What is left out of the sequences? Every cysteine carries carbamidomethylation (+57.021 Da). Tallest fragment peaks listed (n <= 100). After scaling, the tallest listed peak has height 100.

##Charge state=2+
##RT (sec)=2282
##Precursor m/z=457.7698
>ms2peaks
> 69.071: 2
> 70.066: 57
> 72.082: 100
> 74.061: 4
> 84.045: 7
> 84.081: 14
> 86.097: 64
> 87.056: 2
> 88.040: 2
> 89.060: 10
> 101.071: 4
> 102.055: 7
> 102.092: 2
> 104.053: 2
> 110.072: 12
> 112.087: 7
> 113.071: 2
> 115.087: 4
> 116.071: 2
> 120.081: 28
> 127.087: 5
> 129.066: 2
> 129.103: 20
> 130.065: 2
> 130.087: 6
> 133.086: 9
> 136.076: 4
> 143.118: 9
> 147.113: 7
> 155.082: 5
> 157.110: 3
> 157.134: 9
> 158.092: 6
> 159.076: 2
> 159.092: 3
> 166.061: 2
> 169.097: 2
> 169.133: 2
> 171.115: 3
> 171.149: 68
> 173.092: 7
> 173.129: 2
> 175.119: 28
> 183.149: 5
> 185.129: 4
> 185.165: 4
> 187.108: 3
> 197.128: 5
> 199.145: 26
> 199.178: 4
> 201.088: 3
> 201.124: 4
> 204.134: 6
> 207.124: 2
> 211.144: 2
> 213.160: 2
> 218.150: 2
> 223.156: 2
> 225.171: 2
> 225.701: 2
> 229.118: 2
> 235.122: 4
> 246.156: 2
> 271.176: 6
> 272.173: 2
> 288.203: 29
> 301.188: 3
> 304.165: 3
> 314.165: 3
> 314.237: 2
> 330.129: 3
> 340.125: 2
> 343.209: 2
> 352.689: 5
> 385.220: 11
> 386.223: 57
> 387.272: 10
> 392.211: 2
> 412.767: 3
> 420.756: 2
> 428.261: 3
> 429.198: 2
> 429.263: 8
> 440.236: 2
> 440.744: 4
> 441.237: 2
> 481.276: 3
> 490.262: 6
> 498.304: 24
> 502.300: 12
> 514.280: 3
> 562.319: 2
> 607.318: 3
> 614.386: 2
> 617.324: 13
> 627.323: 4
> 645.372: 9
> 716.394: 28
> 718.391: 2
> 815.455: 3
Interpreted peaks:
175.119	y1
288.203	y2
387.272	y3
502.300	y4
617.324	y5
716.394	y6
815.455	y7
199.145	b2
157.110	y1-H2O
158.092	y1-NH3
271.176	y2-NH3
171.149	a2
185.165	int(VL-CO)
213.160	int(VL)
330.129	int(VDD)
429.198	int(VVDD)
72.082	immonium V
86.097	immonium L/I
88.040	immonium D
112.087	immonium R-NH3
Best candidate: VVVDDVLR (confidence 99%)
Formula: C40H71N11O13; Mass error: +1.9 ppm; Backbone bonds with an ion: 7 of 7; Protein's organism: Streptomyces peucetius

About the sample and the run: The sample analysed here came from Streptomyces peucetius subsp. caesius. Protease for the digest: trypsin. Instrument: Q Exactive HF, HCD.